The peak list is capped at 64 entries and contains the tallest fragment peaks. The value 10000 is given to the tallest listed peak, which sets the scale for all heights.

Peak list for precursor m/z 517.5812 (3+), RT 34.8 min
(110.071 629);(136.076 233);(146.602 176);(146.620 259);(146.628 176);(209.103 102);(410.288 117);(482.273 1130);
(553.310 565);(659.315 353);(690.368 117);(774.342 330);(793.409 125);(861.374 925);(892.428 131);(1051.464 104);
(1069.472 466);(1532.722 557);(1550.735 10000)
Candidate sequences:
  RLPDAHSDYARYS, 0.90
PTMs: none | Elemental formula: C67H99N21O22 | Monoisotopic mass: 1549.7274 Da | Error: -3.6 ppm | Protein match: RNA-binding protein 14 (RBM14, Q96PK6) | Stretches of unproven order: R1-D4, Y9-S13
Identified fragments:
(110.071 629) (imm(H));(136.076 233) (imm(Y));(146.602 176) (unassigned);(146.620 259) (unassigned);(146.628 176) (unassigned);(209.103 102) (unassigned);(410.288 117) (unassigned);(482.273 1130) (b_4+);
(553.310 565) (b_5+);(659.315 353) (y_5+);(690.368 117) (b_6+);(774.342 330) (y_6+);(793.409 125) (unassigned);(861.374 925) (y_7+);(892.428 131) (b_8+);(1051.464 104) (y_9-H2O+);
(1069.472 466) (y_9+);(1532.722 557) (unassigned);(1550.735 10000) (p+)

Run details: Sample origin: Homo sapiens. Sample conditions: run type: fraction series; strain: SK-N-MC expressing HLA-A*02:01; material: cells; health: Ewing sarcoma; treatment: untreated; extract: HLA class I peptides (bb7.2 immunoprecipitation); fraction: 3. The peptides were not produced by a protease digestion step. Acquisition was done on Orbitrap Fusion.